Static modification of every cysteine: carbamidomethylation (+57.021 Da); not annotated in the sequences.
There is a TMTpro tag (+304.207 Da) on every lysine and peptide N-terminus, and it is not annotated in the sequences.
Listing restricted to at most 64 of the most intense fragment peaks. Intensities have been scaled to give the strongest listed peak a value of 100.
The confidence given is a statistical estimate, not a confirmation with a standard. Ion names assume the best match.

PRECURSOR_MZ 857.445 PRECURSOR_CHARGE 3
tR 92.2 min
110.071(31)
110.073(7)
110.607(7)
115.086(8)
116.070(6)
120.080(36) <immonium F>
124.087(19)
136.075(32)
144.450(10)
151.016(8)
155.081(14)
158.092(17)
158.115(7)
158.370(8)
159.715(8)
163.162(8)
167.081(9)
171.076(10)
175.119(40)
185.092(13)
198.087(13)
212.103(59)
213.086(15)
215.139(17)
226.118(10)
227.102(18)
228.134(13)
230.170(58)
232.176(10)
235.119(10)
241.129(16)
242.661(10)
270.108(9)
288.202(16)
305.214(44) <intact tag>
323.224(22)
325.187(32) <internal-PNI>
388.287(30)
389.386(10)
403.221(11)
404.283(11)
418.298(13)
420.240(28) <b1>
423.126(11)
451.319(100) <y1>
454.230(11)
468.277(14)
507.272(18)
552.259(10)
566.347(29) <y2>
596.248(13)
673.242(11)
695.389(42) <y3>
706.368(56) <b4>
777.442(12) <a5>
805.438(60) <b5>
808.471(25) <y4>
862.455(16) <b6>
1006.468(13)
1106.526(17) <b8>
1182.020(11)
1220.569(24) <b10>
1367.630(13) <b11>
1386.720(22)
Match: DATNVGDEGGFAPNILEN(deam)K, 99%
Molecular formula: C99[13C]14H178N24[15N]4O39
Theoretical neutral mass: 2569.3157 Da
Protein match: Alpha-enolase (Eno1, P17182)
Observed mass: 2569.313 Da

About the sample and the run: Sample: Mus musculus. Experimental condition: material: chondrocytes; extract: total protein (unenriched); fraction: 04. The proteins underwent trypsin digestion. The spectra were recorded on Orbitrap Fusion Lumos.